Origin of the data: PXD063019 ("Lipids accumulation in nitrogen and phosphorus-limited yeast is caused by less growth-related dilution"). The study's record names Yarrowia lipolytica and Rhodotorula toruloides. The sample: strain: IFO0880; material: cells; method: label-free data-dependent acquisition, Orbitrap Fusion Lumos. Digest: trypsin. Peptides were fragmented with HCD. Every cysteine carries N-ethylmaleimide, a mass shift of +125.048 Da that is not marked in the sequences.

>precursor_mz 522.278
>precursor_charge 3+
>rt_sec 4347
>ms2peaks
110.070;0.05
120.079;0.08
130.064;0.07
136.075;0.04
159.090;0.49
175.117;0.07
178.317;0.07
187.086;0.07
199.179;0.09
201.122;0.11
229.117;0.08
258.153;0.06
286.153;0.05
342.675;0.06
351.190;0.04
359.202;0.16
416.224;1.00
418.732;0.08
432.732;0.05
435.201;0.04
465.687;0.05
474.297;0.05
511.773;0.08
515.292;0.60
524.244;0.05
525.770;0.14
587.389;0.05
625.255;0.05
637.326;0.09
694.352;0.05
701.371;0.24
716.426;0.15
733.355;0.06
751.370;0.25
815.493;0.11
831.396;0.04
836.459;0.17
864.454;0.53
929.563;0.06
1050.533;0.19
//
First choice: ADHSLLGGLWVGPSR
How sure: very high
Matched intensity: 78% | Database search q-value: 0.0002 | Neutral mass: 1563.812 Da | Order not shown by the fragments: A1-L5, P13-S14
Peak annotations: [(110.07, "imm. H"), (159.09, "imm. W"), (175.12, "y1+"), (201.12, "internal SL"), (258.15, "y5++"), (286.15, "internal WV"), (342.68, "y6-NH3++"), (351.19, "y6++"), (359.20, "y3+"), (416.22, "y4+"), (432.73, "b9++"), (515.29, "y5+"), (524.24, "b5+"), (525.77, "b10++"), (637.33, "b6+"), (694.35, "b7+"), (701.37, "y6+"), (733.36, "b8-H2O+"), (751.37, "b8+"), (836.46, "a9+"), (864.45, "b9+"), (1050.53, "b10+")]